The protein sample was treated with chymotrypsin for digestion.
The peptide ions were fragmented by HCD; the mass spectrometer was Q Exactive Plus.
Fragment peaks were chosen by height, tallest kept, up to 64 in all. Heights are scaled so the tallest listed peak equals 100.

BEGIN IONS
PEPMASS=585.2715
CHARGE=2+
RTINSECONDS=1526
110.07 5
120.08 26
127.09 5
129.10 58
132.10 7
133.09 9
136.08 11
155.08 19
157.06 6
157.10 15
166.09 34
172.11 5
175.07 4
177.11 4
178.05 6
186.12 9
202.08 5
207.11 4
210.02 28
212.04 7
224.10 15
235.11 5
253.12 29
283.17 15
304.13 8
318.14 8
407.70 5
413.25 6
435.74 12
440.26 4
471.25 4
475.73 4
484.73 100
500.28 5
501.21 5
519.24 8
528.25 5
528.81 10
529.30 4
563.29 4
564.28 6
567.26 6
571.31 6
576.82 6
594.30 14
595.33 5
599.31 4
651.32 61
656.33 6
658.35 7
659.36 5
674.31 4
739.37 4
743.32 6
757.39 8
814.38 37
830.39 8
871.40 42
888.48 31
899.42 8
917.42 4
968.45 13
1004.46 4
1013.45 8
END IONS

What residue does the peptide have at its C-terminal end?
F, that is, phenylalanine.

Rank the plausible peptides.
GVGKASASDGSSF
Assignment confidence: 0.90

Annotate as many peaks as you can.
166.09 -> y1 | 253.12 -> y2 | 1013.45 -> y11 | 157.10 -> b2 | 413.25 -> b5 | 500.28 -> b6 | 571.31 -> b7 | 658.35 -> b8 | 830.39 -> b10 | 917.42 -> b11 | 1004.46 -> b12 | 235.11 -> y2-H2O | 899.42 -> b11-H2O | 129.10 -> a2 | 186.12 -> a3 | 120.08 -> imm. F

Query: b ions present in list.
b2, b5, b6, b7, b8, b10, b11 and b12.